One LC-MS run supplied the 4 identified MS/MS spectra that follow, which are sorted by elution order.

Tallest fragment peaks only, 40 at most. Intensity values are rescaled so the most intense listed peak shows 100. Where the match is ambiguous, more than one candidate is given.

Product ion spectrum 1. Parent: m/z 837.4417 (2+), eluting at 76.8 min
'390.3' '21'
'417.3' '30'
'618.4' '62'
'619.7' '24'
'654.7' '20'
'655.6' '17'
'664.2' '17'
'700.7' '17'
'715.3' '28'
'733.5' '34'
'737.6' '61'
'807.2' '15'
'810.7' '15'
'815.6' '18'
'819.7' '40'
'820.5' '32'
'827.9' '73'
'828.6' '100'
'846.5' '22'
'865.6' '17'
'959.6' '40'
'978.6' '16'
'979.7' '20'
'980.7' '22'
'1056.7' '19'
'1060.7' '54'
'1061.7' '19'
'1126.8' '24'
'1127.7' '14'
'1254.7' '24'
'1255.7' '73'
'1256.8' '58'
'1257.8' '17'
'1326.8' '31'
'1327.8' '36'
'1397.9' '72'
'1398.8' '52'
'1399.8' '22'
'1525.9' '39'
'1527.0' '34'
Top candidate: TVGNNKTLLDIDNTR
Probability: 99%
Assigned peaks:
390.3 y3
618.4 y5
733.5 y6
737.6 y13++
828.6 precursor-H2O++
846.5 y7
959.6 y8
1056.7 b10
1060.7 y9
1061.7 y9 13C

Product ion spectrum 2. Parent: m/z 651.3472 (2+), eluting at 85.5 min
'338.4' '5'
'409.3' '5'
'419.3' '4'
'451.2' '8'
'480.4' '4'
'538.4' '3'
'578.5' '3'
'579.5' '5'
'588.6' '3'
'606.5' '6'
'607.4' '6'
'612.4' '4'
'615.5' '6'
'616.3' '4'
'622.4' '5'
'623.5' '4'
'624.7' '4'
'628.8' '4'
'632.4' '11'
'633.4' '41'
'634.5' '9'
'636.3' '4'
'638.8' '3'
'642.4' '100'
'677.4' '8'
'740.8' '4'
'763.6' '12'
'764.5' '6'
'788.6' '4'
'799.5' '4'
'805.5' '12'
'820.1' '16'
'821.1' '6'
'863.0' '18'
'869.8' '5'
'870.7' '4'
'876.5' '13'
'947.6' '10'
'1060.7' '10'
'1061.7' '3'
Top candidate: QIIAAQEEMLR
Probability: 99%
Assigned peaks:
338.4 b3-NH3
409.3 b4-NH3
419.3 y3
480.4 b5-NH3
607.4 b6-H2O
642.4 precursor-H2O++
677.4 y5
805.5 y6
876.5 y7
947.6 y8
1060.7 y9
1061.7 y9 13C

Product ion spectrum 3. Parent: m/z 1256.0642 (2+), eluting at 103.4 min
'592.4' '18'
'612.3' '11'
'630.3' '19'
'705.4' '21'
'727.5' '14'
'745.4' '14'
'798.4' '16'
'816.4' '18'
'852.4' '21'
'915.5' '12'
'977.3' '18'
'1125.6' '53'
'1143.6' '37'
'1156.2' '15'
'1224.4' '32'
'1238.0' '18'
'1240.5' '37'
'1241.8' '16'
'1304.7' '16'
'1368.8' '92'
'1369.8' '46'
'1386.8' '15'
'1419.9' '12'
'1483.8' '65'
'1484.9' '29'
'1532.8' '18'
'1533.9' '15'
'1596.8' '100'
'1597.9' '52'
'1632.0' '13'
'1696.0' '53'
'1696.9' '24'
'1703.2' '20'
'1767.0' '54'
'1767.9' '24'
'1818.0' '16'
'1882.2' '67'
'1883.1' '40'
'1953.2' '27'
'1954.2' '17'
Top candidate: AEGSDVAN[+0.9840]AVLDGADC[+57.0215]IM[+15.9949]LSGETAK
Probability: 98%
Assigned peaks:
592.4 y6
612.3 b7-H2O
630.3 b7
705.4 y7
727.5 b8-H2O
745.4 b8
798.4 b9-H2O
816.4 b9
852.4 y8
915.5 b10
977.3 y19++
1125.6 y10
1143.6 b12
1156.2 y23++
1240.5 y11
1368.8 y13
1369.8 y13 13C
1386.8 b15
1483.8 y14
1484.9 y14 13C
1596.8 y15
1597.9 y15 13C
1696.0 y16
1696.9 y16 13C
1767.0 y17
1767.9 y17 13C
1882.2 y18
1883.1 y18 13C
1953.2 y19
1954.2 y19 13C

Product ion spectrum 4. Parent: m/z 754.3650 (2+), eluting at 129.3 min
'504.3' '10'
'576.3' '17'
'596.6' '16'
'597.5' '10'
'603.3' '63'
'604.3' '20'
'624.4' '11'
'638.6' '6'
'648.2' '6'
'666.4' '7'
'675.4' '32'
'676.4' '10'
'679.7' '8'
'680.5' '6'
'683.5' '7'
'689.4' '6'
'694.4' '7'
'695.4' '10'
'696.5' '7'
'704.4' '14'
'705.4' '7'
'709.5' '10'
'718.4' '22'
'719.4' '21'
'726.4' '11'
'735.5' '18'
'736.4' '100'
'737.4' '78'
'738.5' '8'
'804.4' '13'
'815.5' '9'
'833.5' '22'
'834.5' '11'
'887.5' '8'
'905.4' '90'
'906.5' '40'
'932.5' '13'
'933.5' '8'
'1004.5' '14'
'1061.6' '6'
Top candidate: GADFLVTEVENGGSL
Probability: 90%
Assigned peaks:
504.3 b5
576.3 y6
603.3 b6
604.3 b6 13C
675.4 y7
676.4 y7 13C
704.4 b7
705.4 b7 13C
804.4 y8
833.5 b8
834.5 b8 13C
905.4 y9
906.5 y9 13C
932.5 b9
933.5 b9 13C
1004.5 y10
1061.6 b10

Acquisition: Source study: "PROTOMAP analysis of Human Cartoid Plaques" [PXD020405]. Source species: Homo sapiens. The sample: material: carotid atherosclerotic plaque tissue; clinical group: carotid atherosclerosis; method: SDS-PAGE in-gel tryptic digest, label-free LC-MS/MS; fraction: gel band 9. Digestion protease: trypsin. Fragmentation was carried out by CID. Fragment m/z values are accurate only to about 0.5.